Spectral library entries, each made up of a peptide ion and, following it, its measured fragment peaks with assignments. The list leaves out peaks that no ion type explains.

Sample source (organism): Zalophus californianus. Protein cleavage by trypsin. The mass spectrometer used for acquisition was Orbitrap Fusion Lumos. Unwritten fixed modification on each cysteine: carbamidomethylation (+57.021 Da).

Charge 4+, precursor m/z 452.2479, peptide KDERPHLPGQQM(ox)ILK
101.071	34	immonium Q
104.053	14	immonium M
110.072	10	immonium H
127.087	7	internal PG-CO
129.102	63	y1-H2O
130.086	56	y1-NH3
147.113	73	y1
155.081	16	internal PG
187.144	8	y3^2+
226.119	8	b2-H2O
227.103	6	b2-NH3
233.133	12	internal M(ox)I-CO
235.119	11	internal PH
242.187	8	y2-H2O
244.130	8	b2
260.198	46	y2
261.130	9	internal M(ox)I
276.102	6	internal QM(ox)
283.141	40	internal PGQ
344.188	8	b9^3+
344.522	9	b9^3+ iso1
373.282	21	y3
373.685	63	b6-NH3^2+
382.198	83	b6^2+
386.876	10	b10^3+
430.227	41	b7-NH3^2+
438.740	100	b7^2+
456.320	21	y4-CH4SO
457.245	11	y8-NH3^2+
487.266	7	b8^2+
507.263	9	b9-NH3^2+
515.777	39	b9^2+
520.262	17	internal ERPH
529.279	12	b4
571.299	6	b10-NH3^2+
579.807	35	b10^2+
584.380	10	y5-CH4SO
631.353	16	y5-NH3
643.835	23	b11^2+
648.376	14	y5
717.350	7	b12^2+
746.361	31	b6-NH3
763.388	31	b6
816.432	7	y7-NH3
848.480	26	a7
859.446	18	b7-NH3
876.473	50	b7
Certainty: 99%